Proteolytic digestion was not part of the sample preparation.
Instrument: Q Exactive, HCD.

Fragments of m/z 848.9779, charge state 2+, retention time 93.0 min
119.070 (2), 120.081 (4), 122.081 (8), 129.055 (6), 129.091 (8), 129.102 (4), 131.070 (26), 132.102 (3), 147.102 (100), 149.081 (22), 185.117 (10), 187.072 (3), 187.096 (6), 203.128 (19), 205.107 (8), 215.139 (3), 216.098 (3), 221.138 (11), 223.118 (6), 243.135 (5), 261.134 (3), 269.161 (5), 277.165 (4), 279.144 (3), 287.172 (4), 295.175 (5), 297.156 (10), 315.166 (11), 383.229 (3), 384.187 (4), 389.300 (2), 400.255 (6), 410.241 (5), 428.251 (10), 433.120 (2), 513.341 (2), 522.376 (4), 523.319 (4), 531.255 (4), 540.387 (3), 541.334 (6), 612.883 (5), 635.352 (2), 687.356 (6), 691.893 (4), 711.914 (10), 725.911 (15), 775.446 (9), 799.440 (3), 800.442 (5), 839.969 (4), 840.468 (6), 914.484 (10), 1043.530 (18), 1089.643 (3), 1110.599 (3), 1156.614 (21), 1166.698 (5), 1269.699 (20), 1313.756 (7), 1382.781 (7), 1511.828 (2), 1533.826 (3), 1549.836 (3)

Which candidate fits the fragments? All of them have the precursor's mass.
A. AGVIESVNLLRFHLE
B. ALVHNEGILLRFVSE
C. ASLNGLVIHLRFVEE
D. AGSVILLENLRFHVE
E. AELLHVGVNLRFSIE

Best fit: D
b and y ions with a match: 1 for A, 1 for B, 1 for C, 19 for D and 2 for E.

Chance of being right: 90%
Explained peaks:
1156.614 → y9
1269.699 → y10
1043.530 → y8
725.911 → b13^2
315.166 → b4
914.484 → y7
297.156 → b4-18
428.251 → b5
775.446 → b14^2
1382.781 → y11
1313.756 → b12
541.334 → b6
400.255 → a5
687.356 → y5
840.468 → precursor-18^2+i
1166.698 → b11
800.442 → y6
410.241 → b5-18
120.081 → Imm-F
384.187 → y3
287.172 → a4
691.893 → y11^2
839.969 → precursor-18^2
531.255 → y4
523.319 → b6-18
216.098 → b3
635.352 → y10^2
513.341 → a6